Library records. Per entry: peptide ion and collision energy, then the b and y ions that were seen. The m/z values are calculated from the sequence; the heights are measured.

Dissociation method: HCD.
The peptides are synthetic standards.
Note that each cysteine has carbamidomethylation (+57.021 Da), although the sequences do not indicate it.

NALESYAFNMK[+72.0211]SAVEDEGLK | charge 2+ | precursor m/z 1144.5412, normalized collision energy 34
BEGIN PEAKS
Mz = 147.113; y = 48; assignment = y(1)
Mz = 186.087; y = 83; assignment = b(2)
Mz = 299.171; y = 72; assignment = b(3)
Mz = 317.218; y = 27; assignment = y(3)
Mz = 446.261; y = 43; assignment = y(4)
Mz = 561.288; y = 33; assignment = y(5)
Mz = 690.330; y = 54; assignment = y(6)
Mz = 860.436; y = 35; assignment = y(8)
Mz = 947.468; y = 100; assignment = y(9)
Mz = 1147.584; y = 36; assignment = y(10)
END PEAKS

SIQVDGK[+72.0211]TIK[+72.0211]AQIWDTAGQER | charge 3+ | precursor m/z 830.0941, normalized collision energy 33
BEGIN PEAKS
Mz = 175.119; y = 37; assignment = y(1)
Mz = 201.123; y = 20; assignment = b(2)
Mz = 304.162; y = 7; assignment = y(2)
Mz = 329.182; y = 31; assignment = b(3)
Mz = 428.250; y = 7; assignment = b(4)
Mz = 432.220; y = 3; assignment = y(3)
Mz = 489.242; y = 24; assignment = y(4)
Mz = 543.277; y = 6; assignment = b(5)
Mz = 560.279; y = 17; assignment = y(5)
Mz = 600.299; y = 3; assignment = b(6)
Mz = 602.291; y = 4; assignment = y(10)^2
Mz = 661.326; y = 39; assignment = y(6)
Mz = 776.353; y = 42; assignment = y(7)
Mz = 794.410; y = 3; assignment = y(13)^2
Mz = 800.415; y = 7; assignment = b(7)
Mz = 901.463; y = 8; assignment = b(8)
Mz = 962.433; y = 100; assignment = y(8)
Mz = 1014.547; y = 11; assignment = b(9)
Mz = 1075.517; y = 31; assignment = y(9)
Mz = 1203.575; y = 15; assignment = y(10)
Mz = 1214.663; y = 5; assignment = b(10)
Mz = 1274.612; y = 20; assignment = y(11)
Mz = 1474.729; y = 10; assignment = y(12)
Mz = 1587.812; y = 4; assignment = y(13)
Mz = 1688.860; y = 3; assignment = y(14)
END PEAKS

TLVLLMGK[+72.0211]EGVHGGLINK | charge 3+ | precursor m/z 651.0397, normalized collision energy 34
BEGIN PEAKS
Mz = 147.113; y = 8; assignment = y(1)
Mz = 215.139; y = 100; assignment = b(2)
Mz = 244.166; y = 2; assignment = y(4)^2
Mz = 261.156; y = 29; assignment = y(2)
Mz = 314.207; y = 51; assignment = b(3)
Mz = 369.716; y = 2; assignment = y(7)^2
Mz = 374.240; y = 8; assignment = y(3)
Mz = 427.292; y = 11; assignment = b(4)
Mz = 447.761; y = 2; assignment = y(9)^2
Mz = 487.324; y = 2; assignment = y(4)
Mz = 512.283; y = 3; assignment = y(10)^2
Mz = 540.376; y = 3; assignment = b(5)
Mz = 544.345; y = 4; assignment = y(5)
Mz = 601.367; y = 20; assignment = y(6)
Mz = 612.341; y = 6; assignment = y(11)^2
Mz = 640.852; y = 30; assignment = y(12)^2
Mz = 706.372; y = 34; assignment = y(13)^2
Mz = 738.426; y = 24; assignment = y(7)
Mz = 762.914; y = 21; assignment = y(14)^2
Mz = 819.456; y = 12; assignment = y(15)^2
Mz = 837.494; y = 3; assignment = y(8)
Mz = 868.990; y = 6; assignment = y(16)^2
Mz = 894.516; y = 24; assignment = y(9)
Mz = 1023.558; y = 23; assignment = y(10)
Mz = 1223.674; y = 4; assignment = y(11)
Mz = 1280.696; y = 22; assignment = y(12)
Mz = 1411.736; y = 12; assignment = y(13)
Mz = 1524.820; y = 3; assignment = y(14)
END PEAKS

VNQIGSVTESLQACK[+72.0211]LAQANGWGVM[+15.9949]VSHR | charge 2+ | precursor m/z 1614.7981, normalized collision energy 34
BEGIN PEAKS
Mz = 175.119; y = 83; assignment = y(1)
Mz = 342.177; y = 100; assignment = b(3)
Mz = 399.210; y = 45; assignment = y(3)
Mz = 498.278; y = 45; assignment = y(4)
Mz = 801.404; y = 49; assignment = y(7)
Mz = 1044.504; y = 37; assignment = y(9)
Mz = 1229.584; y = 40; assignment = y(11)
Mz = 1428.680; y = 38; assignment = y(13)
END PEAKS

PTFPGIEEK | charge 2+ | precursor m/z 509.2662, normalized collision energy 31
BEGIN PEAKS
Mz = 147.113; y = 15; assignment = y(1)
Mz = 199.108; y = 40; assignment = b(2)
Mz = 276.155; y = 14; assignment = y(2)
Mz = 336.682; y = 6; assignment = y(6)^2
Mz = 346.176; y = 2; assignment = b(3)
Mz = 405.198; y = 14; assignment = y(3)
Mz = 410.216; y = 2; assignment = y(7)^2
Mz = 443.229; y = 1; assignment = b(4)
Mz = 500.250; y = 3; assignment = b(5)
Mz = 518.282; y = 3; assignment = y(4)
Mz = 575.304; y = 8; assignment = y(5)
Mz = 672.356; y = 100; assignment = y(6)
Mz = 742.377; y = 2; assignment = b(7)
Mz = 819.425; y = 36; assignment = y(7)
Mz = 920.472; y = 23; assignment = y(8)
END PEAKS

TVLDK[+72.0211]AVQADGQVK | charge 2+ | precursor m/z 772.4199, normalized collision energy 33
BEGIN PEAKS
Mz = 147.113; y = 19; assignment = y(1)
Mz = 201.123; y = 100; assignment = b(2)
Mz = 246.181; y = 11; assignment = y(2)
Mz = 314.207; y = 10; assignment = b(3)
Mz = 374.240; y = 5; assignment = y(3)
Mz = 429.234; y = 46; assignment = b(4)
Mz = 431.261; y = 52; assignment = y(4)
Mz = 546.288; y = 28; assignment = y(5)
Mz = 557.293; y = 5; assignment = b(10)^2
Mz = 558.306; y = 6; assignment = y(10)^2
Mz = 617.325; y = 50; assignment = y(6)
Mz = 629.350; y = 7; assignment = b(5)
Mz = 700.388; y = 6; assignment = b(6)
Mz = 745.384; y = 68; assignment = y(7)
Mz = 799.456; y = 4; assignment = b(7)
Mz = 844.452; y = 85; assignment = y(8)
Mz = 915.489; y = 99; assignment = y(9)
Mz = 1115.605; y = 39; assignment = y(10)
Mz = 1230.632; y = 55; assignment = y(11)
Mz = 1343.717; y = 46; assignment = y(12)
END PEAKS

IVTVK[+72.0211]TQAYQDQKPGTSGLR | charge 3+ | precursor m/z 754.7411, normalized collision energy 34
BEGIN PEAKS
Mz = 175.119; y = 12; assignment = y(1)
Mz = 213.160; y = 28; assignment = b(2)
Mz = 288.203; y = 1; assignment = y(2)
Mz = 314.207; y = 18; assignment = b(3)
Mz = 345.224; y = 2; assignment = y(3)
Mz = 413.276; y = 2; assignment = b(4)
Mz = 432.257; y = 4; assignment = y(4)
Mz = 472.270; y = 2; assignment = y(9)^2
Mz = 529.783; y = 3; assignment = y(10)^2
Mz = 533.304; y = 1; assignment = y(5)
Mz = 590.326; y = 6; assignment = y(6)
Mz = 593.812; y = 4; assignment = y(11)^2
Mz = 675.344; y = 9; assignment = y(12)^2
Mz = 687.378; y = 100; assignment = y(7)
Mz = 710.863; y = 12; assignment = y(13)^2
Mz = 774.892; y = 7; assignment = y(14)^2
Mz = 815.473; y = 14; assignment = y(8)
Mz = 825.416; y = 31; assignment = y(15)^2
Mz = 925.474; y = 28; assignment = y(16)^2
Mz = 943.532; y = 24; assignment = y(9)
Mz = 975.008; y = 6; assignment = y(17)^2
Mz = 1025.532; y = 15; assignment = y(18)^2
Mz = 1058.559; y = 19; assignment = y(10)
Mz = 1186.617; y = 17; assignment = y(11)
Mz = 1349.681; y = 19; assignment = y(12)
Mz = 1420.718; y = 15; assignment = y(13)
Mz = 1548.776; y = 6; assignment = y(14)
Mz = 1649.824; y = 6; assignment = y(15)
END PEAKS

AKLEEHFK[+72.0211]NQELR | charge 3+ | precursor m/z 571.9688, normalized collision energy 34
BEGIN PEAKS
Mz = 175.119; y = 37; assignment = y(1)
Mz = 200.139; y = 19; assignment = b(2)
Mz = 288.203; y = 39; assignment = y(2)
Mz = 313.223; y = 3; assignment = b(3)
Mz = 354.687; y = 4; assignment = b(6)^2
Mz = 417.246; y = 6; assignment = y(3)
Mz = 503.769; y = 4; assignment = y(7)^2
Mz = 528.280; y = 3; assignment = b(8)^2
Mz = 545.304; y = 4; assignment = y(4)
Mz = 572.299; y = 100; assignment = y(8)^2
Mz = 585.301; y = 6; assignment = b(9)^2
Mz = 636.820; y = 12; assignment = y(9)^2
Mz = 659.347; y = 32; assignment = y(5)
Mz = 701.341; y = 17; assignment = y(10)^2
Mz = 708.367; y = 6; assignment = b(6)
Mz = 757.884; y = 71; assignment = y(11)^2
Mz = 821.931; y = 6; assignment = y(12)^2
Mz = 859.463; y = 44; assignment = y(6)
Mz = 1006.532; y = 51; assignment = y(7)
Mz = 1143.591; y = 9; assignment = y(8)
Mz = 1272.633; y = 6; assignment = y(9)
END PEAKS

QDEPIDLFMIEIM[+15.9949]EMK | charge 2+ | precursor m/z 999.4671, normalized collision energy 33
BEGIN PEAKS
Mz = 147.113; y = 54; assignment = y(1)
Mz = 244.093; y = 100; assignment = b(2)
Mz = 278.153; y = 63; assignment = y(2)
Mz = 373.135; y = 83; assignment = b(3)
Mz = 407.196; y = 30; assignment = y(3)
Mz = 554.231; y = 58; assignment = y(4)
Mz = 667.315; y = 47; assignment = y(5)
Mz = 796.358; y = 36; assignment = y(6)
Mz = 909.442; y = 30; assignment = y(7)
Mz = 1040.483; y = 40; assignment = y(8)
Mz = 1187.551; y = 18; assignment = y(9)
Mz = 1415.662; y = 20; assignment = y(11)
END PEAKS

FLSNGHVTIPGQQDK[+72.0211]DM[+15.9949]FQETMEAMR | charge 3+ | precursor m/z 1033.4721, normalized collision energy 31
BEGIN PEAKS
Mz = 175.119; y = 73; assignment = y(1)
Mz = 261.160; y = 8; assignment = b(2)
Mz = 306.159; y = 13; assignment = y(2)
Mz = 348.192; y = 10; assignment = b(3)
Mz = 377.197; y = 62; assignment = y(3)
Mz = 378.195; y = 8; assignment = b(7)^2
Mz = 462.235; y = 20; assignment = b(4)
Mz = 498.218; y = 2; assignment = y(8)^2
Mz = 506.239; y = 31; assignment = y(4)
Mz = 571.752; y = 2; assignment = y(9)^2
Mz = 626.328; y = 10; assignment = b(12)^2
Mz = 637.280; y = 30; assignment = y(5)
Mz = 656.315; y = 14; assignment = b(6)
Mz = 690.357; y = 6; assignment = b(13)^2
Mz = 738.327; y = 80; assignment = y(6)
Mz = 755.383; y = 46; assignment = b(7)
Mz = 847.928; y = 7; assignment = b(15)^2
Mz = 856.431; y = 26; assignment = b(8)
Mz = 860.355; y = 5; assignment = y(13)^2
Mz = 867.370; y = 48; assignment = y(7)
Mz = 905.442; y = 3; assignment = b(16)^2
Mz = 924.384; y = 10; assignment = y(14)^2
Mz = 969.515; y = 100; assignment = b(9)
Mz = 988.413; y = 16; assignment = y(15)^2
Mz = 995.428; y = 45; assignment = y(8)
Mz = 1016.924; y = 6; assignment = y(16)^2
Mz = 1065.450; y = 91; assignment = y(17)^2
Mz = 1066.568; y = 2; assignment = b(10)
Mz = 1116.523; y = 4; assignment = b(19)^2
Mz = 1121.993; y = 2; assignment = y(18)^2
Mz = 1123.589; y = 8; assignment = b(11)
Mz = 1142.497; y = 75; assignment = y(9)
Mz = 1181.044; y = 2; assignment = b(20)^2
Mz = 1231.568; y = 3; assignment = b(21)^2
Mz = 1251.648; y = 14; assignment = b(12)
Mz = 1289.532; y = 10; assignment = y(10)
Mz = 1290.580; y = 1; assignment = y(21)^2
Mz = 1379.707; y = 3; assignment = b(13)
Mz = 1404.559; y = 17; assignment = y(11)
Mz = 1494.734; y = 4; assignment = b(14)
Mz = 1604.675; y = 21; assignment = y(12)
Mz = 1719.702; y = 3; assignment = y(13)
END PEAKS

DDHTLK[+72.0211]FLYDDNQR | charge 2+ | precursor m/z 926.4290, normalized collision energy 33
BEGIN PEAKS
Mz = 175.119; y = 47; assignment = y(1)
Mz = 303.178; y = 6; assignment = y(2)
Mz = 368.120; y = 59; assignment = b(3)
Mz = 417.220; y = 61; assignment = y(3)
Mz = 469.168; y = 63; assignment = b(4)
Mz = 532.247; y = 49; assignment = y(4)
Mz = 582.252; y = 28; assignment = b(5)
Mz = 647.274; y = 21; assignment = y(5)
Mz = 782.368; y = 36; assignment = b(6)
Mz = 810.338; y = 50; assignment = y(6)
Mz = 811.402; y = 8; assignment = y(12)^2
Mz = 923.422; y = 49; assignment = y(7)
Mz = 929.436; y = 18; assignment = b(7)
Mz = 1042.520; y = 7; assignment = b(8)
Mz = 1070.490; y = 100; assignment = y(8)
Mz = 1205.584; y = 16; assignment = b(9)
Mz = 1270.606; y = 85; assignment = y(9)
Mz = 1383.690; y = 58; assignment = y(10)
Mz = 1484.738; y = 39; assignment = y(11)
END PEAKS

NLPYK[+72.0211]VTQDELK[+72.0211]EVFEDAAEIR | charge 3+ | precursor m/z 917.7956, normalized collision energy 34
BEGIN PEAKS
Mz = 175.119; y = 22; assignment = y(1)
Mz = 228.134; y = 7; assignment = b(2)
Mz = 280.164; y = 1; assignment = y(5)^2
Mz = 288.203; y = 27; assignment = y(2)
Mz = 325.187; y = 6; assignment = b(3)
Mz = 417.246; y = 10; assignment = y(3)
Mz = 475.733; y = 1; assignment = y(8)^2
Mz = 488.250; y = 2; assignment = b(4)
Mz = 488.283; y = 12; assignment = y(4)
Mz = 559.320; y = 38; assignment = y(5)
Mz = 674.347; y = 34; assignment = y(6)
Mz = 688.366; y = 12; assignment = b(5)
Mz = 689.846; y = 1; assignment = y(11)^2
Mz = 746.388; y = 1; assignment = y(12)^2
Mz = 787.435; y = 18; assignment = b(6)
Mz = 803.389; y = 38; assignment = y(7)
Mz = 868.423; y = 1; assignment = y(14)^2
Mz = 888.483; y = 4; assignment = b(7)
Mz = 932.452; y = 3; assignment = y(15)^2
Mz = 950.458; y = 100; assignment = y(8)
Mz = 1016.541; y = 2; assignment = b(8)
Mz = 1032.510; y = 2; assignment = y(17)^2
Mz = 1049.526; y = 43; assignment = y(9)
Mz = 1131.568; y = 4; assignment = b(9)
Mz = 1132.552; y = 2; assignment = b(18)^2
Mz = 1132.568; y = 2; assignment = y(18)^2
Mz = 1178.569; y = 48; assignment = y(10)
Mz = 1260.611; y = 12; assignment = b(10)
Mz = 1262.626; y = 2; assignment = y(20)^2
Mz = 1373.695; y = 11; assignment = b(11)
Mz = 1378.685; y = 15; assignment = y(11)
Mz = 1491.769; y = 3; assignment = y(12)
Mz = 1573.811; y = 2; assignment = b(12)
Mz = 1735.839; y = 1; assignment = y(14)
Mz = 1964.945; y = 1; assignment = y(16)
END PEAKS

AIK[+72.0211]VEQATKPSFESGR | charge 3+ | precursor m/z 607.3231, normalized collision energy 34
BEGIN PEAKS
Mz = 175.119; y = 17; assignment = y(1)
Mz = 185.128; y = 11; assignment = b(2)
Mz = 232.140; y = 2; assignment = y(2)
Mz = 319.172; y = 12; assignment = y(3)
Mz = 385.245; y = 21; assignment = b(3)
Mz = 390.188; y = 6; assignment = y(7)^2
Mz = 448.215; y = 3; assignment = y(4)
Mz = 454.235; y = 3; assignment = y(8)^2
Mz = 484.313; y = 2; assignment = b(4)
Mz = 540.278; y = 5; assignment = y(10)^2
Mz = 595.283; y = 7; assignment = y(5)
Mz = 604.307; y = 7; assignment = y(11)^2
Mz = 613.343; y = 1; assignment = b(11)^2
Mz = 613.356; y = 1; assignment = b(5)
Mz = 668.828; y = 19; assignment = y(12)^2
Mz = 682.315; y = 12; assignment = y(6)
Mz = 741.414; y = 1; assignment = b(6)
Mz = 779.368; y = 100; assignment = y(7)
Mz = 812.451; y = 1; assignment = b(7)
Mz = 818.420; y = 27; assignment = y(14)^2
Mz = 907.463; y = 19; assignment = y(8)
Mz = 1008.511; y = 22; assignment = y(9)
Mz = 1079.548; y = 17; assignment = y(10)
Mz = 1207.607; y = 7; assignment = y(11)
Mz = 1336.649; y = 8; assignment = y(12)
Mz = 1435.718; y = 1; assignment = y(13)
END PEAKS

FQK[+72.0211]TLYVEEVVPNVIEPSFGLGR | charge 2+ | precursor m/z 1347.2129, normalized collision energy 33
BEGIN PEAKS
Mz = 175.119; y = 11; assignment = y(1)
Mz = 232.140; y = 4; assignment = y(2)
Mz = 276.134; y = 12; assignment = b(2)
Mz = 476.250; y = 15; assignment = b(3)
Mz = 549.314; y = 4; assignment = y(5)
Mz = 577.298; y = 5; assignment = b(4)
Mz = 690.382; y = 5; assignment = b(5)
Mz = 733.399; y = 50; assignment = y(7)
Mz = 853.445; y = 5; assignment = b(6)
Mz = 862.442; y = 12; assignment = y(8)
Mz = 916.496; y = 2; assignment = b(15)^2
Mz = 952.514; y = 4; assignment = b(7)
Mz = 975.526; y = 9; assignment = y(9)
Mz = 1210.599; y = 4; assignment = b(9)
Mz = 1285.690; y = 100; assignment = y(12)
Mz = 1309.667; y = 3; assignment = b(10)
Mz = 1384.758; y = 26; assignment = y(13)
Mz = 1483.827; y = 10; assignment = y(14)
Mz = 1612.869; y = 8; assignment = y(15)
Mz = 1741.912; y = 14; assignment = y(16)
Mz = 1840.980; y = 9; assignment = y(17)
END PEAKS